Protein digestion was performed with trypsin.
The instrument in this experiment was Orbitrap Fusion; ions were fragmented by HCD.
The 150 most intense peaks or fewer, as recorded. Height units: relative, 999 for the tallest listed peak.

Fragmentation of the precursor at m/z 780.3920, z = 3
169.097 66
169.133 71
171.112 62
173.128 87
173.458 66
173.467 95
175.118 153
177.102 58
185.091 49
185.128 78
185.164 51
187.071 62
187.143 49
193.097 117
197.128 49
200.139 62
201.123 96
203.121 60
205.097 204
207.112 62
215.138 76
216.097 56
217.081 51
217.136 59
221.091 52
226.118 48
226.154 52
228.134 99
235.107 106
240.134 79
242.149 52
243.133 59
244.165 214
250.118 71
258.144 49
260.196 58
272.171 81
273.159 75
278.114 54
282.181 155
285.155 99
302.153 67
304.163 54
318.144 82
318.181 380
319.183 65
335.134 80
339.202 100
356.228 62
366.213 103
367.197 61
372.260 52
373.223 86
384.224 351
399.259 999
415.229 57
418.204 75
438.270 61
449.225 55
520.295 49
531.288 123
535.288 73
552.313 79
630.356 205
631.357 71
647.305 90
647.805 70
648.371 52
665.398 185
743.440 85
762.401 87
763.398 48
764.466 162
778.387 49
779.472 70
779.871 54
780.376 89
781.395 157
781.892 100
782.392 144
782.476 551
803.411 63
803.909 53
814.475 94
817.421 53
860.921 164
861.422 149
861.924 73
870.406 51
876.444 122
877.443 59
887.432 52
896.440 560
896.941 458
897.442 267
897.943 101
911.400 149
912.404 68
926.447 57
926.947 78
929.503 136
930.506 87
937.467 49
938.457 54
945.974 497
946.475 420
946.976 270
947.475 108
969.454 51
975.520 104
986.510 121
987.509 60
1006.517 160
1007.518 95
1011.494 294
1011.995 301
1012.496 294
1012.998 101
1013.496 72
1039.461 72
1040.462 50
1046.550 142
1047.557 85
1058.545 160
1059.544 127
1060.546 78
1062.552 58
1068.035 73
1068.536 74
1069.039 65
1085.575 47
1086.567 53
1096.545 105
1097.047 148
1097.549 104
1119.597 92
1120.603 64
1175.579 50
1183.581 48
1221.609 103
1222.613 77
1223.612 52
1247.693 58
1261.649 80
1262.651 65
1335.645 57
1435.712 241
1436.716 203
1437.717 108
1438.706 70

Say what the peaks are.
y2 +PK 244.165 | y3 +K 372.260 | y8 1006.517 | y9 +I 1119.597 | y10 +K 1247.693 | y13++ +END 803.411 | y14++ +D 860.921 | y15++ +A 896.440 | y16++ +V 945.974 | y17++ +M 1011.494 | y18++ +L 1068.035 | y19++ +G 1096.545 | b2 +FG 205.097 | b3 +L 318.181 | b4 +M 449.225 | y2-H2O 226.154 | y4-H2O++ 242.149 | y15-H2O++ 887.432 | y16-NH3++ 937.467 | a2 177.102 | int. GLM 302.153 | b3 13C 319.183 | y13++ 13C 803.909 | y14++ 13C 861.422 | y14++ 13C2 861.924 | y15++ 13C 896.941 | y15++ 13C2 897.442 | y15++ 13C3 897.943 | y16++ 13C 946.475 | y16++ 13C2 946.976 | y16++ 13C3 947.475 | y8 13C 1007.518 | y17++ 13C 1011.995 | y17++ 13C2 1012.496 | y17++ 13C3 1012.998 | y18++ 13C 1068.536 | y18++ 13C2 1069.039 | y19++ 13C 1097.047 | y19++ 13C2 1097.549 | y9 13C 1120.603

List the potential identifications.
FGLMVADENDKITEFQEKPK
Estimated confidence: 0.98

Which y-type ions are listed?
y2, y3, y8, y9, y10, y13, y14, y15, y16, y17, y18 and y19.

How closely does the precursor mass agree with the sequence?
m/z (calc) = 780.3911; error = +1.1 ppm.